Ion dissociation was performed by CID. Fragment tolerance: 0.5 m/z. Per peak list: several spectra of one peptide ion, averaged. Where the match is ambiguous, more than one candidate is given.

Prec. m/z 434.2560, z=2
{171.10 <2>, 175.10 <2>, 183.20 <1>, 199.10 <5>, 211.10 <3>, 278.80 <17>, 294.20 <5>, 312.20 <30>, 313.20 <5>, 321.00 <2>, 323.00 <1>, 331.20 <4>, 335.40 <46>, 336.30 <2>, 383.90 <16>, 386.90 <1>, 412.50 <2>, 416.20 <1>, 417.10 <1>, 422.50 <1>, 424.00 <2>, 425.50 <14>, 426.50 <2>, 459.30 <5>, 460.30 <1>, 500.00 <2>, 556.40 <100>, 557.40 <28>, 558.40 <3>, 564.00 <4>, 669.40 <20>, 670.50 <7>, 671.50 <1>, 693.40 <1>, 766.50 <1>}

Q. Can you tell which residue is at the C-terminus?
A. Arginine, written R.

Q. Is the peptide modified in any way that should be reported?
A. Modifications to report: none.

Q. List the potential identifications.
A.
* TPLPQGVR: 99%

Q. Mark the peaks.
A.
mz,ion
556.40,y5
335.40,y6++
312.20,b3
557.40,y5 13C
669.40,y6
278.80,y5++
383.90,y7++
425.50,prec-H2O++
670.50,y6 13C
199.10,b2
459.30,y4
294.20,b3-H2O
331.20,y3
171.10,a2
175.10,y1
693.40,b7
460.30,y4 13C

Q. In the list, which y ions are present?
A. y1, y3, y4, y5, y6 and y7.

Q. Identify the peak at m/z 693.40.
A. For m/z 693.40, the assignment is b7: the first 7 residues (TPLPQGV), charge 1+.

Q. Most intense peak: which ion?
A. Ion: y5. m/z: 556.40. Corresponds to the last 5 residues (PQGVR), charge 1+.